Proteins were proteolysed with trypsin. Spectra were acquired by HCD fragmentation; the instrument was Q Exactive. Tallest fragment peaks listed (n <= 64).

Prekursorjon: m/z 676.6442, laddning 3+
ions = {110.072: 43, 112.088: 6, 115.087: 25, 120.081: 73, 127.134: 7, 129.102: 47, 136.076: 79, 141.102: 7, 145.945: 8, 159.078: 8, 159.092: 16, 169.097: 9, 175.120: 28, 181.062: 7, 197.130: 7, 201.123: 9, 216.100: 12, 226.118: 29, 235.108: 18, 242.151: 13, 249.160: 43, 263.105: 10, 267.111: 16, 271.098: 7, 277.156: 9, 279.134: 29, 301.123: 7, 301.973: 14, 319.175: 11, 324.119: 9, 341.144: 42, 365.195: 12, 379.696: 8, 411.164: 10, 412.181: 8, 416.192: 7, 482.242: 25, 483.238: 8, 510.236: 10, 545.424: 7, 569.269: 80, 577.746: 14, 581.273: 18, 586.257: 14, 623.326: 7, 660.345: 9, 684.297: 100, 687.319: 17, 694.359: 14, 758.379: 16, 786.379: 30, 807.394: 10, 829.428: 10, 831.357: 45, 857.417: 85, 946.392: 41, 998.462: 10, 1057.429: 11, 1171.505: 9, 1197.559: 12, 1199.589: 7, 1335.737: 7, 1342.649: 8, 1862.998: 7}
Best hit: YLSEHGVAPQDFN(deam)SYGSR
Match probability: 99%
PTMs: deamidation on N13
Mass error: +4.3 ppm
Backbone bonds with an ion: 11 of 17
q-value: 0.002
Measured neutral mass: 2026.911 Da
Residues whose order the peaks leave open: Y1-L2, S3-G6, P9-Q10, G16-S17
Fragment ions: {"immonium H": 110.07, "immonium R-NH3": 112.09, "immonium F": 120.08, "immonium Y": 136.08, "internal-AP-CO": 141.10, "internal-AP": 169.10, "y1": 175.12, "internal-LS": 201.12, "internal-PQ": 226.12, "internal-DF-CO": 235.11, "a2": 249.16, "internal-DF": 263.11, "internal-EH": 267.11, "b2": 277.16, "y3": 319.18, "internal-PQD": 341.14, "internal-HGVA": 365.20, "internal-SEHG": 411.16, "internal-APQD": 412.18, "y7++": 416.19, "y4": 482.24, "y5": 569.27, "y10-NH3++": 577.75, "y10++": 586.26, "y6": 684.30, "b6": 687.32, "b7": 786.38, "a8": 829.43, "y7": 831.36, "b8": 857.42, "y8": 946.39, "y9-NH3": 1057.43, "y10": 1171.51, "b11": 1197.56}